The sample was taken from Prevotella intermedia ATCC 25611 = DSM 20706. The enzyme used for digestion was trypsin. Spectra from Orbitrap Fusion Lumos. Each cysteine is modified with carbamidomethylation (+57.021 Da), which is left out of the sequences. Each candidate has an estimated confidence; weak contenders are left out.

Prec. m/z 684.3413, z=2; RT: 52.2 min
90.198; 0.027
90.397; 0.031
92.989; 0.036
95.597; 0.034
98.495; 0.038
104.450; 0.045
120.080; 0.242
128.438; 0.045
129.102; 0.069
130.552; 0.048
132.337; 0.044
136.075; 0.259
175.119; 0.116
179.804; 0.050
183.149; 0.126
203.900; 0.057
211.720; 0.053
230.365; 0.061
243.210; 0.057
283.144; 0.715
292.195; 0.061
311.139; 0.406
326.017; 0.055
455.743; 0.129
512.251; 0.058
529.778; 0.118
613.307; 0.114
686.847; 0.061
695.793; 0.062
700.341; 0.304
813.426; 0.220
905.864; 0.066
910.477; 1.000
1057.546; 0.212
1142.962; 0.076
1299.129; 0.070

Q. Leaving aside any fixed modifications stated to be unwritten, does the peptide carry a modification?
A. The answer is no.

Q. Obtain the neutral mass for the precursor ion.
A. The expression (m/z − 1.00728) × 2 evaluates to 1366.668 Da.

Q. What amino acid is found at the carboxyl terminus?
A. R (arginine).

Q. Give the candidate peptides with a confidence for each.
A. FYFPLSFQYR
Probability: 0.99
Alternative assignments: n/a

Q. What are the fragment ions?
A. y1 at 175.119 | y4 at 613.307 | y5 at 700.341 | y6 at 813.426 | y7 at 910.477 | y7(2+) at 455.743 | y8 at 1057.546 | b2 at 311.139 | a2 at 283.144 | F immonium at 120.080 | Y immonium at 136.075

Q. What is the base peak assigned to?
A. Identity of m/z 910.477: y7 - the last 7 residues (PLSFQYR), charge 1+.